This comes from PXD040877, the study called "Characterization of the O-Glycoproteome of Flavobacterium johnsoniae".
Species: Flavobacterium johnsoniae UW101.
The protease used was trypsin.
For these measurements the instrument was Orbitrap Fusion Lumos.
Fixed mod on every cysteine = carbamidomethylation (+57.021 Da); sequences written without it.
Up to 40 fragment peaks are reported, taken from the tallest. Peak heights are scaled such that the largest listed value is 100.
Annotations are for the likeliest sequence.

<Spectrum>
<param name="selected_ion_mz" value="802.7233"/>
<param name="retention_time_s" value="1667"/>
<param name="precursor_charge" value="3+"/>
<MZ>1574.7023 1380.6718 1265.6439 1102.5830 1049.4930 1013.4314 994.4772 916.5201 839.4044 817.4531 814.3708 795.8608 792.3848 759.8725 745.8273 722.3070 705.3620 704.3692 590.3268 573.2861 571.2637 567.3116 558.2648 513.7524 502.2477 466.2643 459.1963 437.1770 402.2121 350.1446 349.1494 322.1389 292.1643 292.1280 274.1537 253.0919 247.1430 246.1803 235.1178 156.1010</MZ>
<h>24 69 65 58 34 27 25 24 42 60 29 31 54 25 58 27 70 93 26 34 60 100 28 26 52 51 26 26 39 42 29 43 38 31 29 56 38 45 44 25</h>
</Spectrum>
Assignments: 235.1178 PH internal | 246.1803 y2 | 253.0919 HD internal | 274.1537 b2-H2O | 292.1280 YQ internal | 292.1643 b2 | 322.1389 TGY internal | 349.1494 YQG internal | 350.1446 PHD internal | 402.2121 b3-H2O | 437.1770 DSPH internal | 459.1963 HTGY internal | 466.2643 y4 | 513.7524 b9(2+) | 567.3116 y5 | 571.2637 b10(2+) | 590.3268 b5 | 704.3692 y6 | 745.8273 b13(2+) | 792.3848 b7 | 817.4531 y7 | 916.5201 y8 | 1049.4930 y19-NH3(2+) | 1102.5830 y10 | 1265.6439 y11 | 1380.6718 y12
Candidate: KYQGIDSPHDYGEVLHTGYVK
Assignment confidence: 99%
Formula: C109H160N28O34 | Theoretical neutral mass: 2405.1652 Da | Precursor error: -7.1 ppm | Organism: Flavobacterium johnsoniae | Observed mass: 2405.148 Da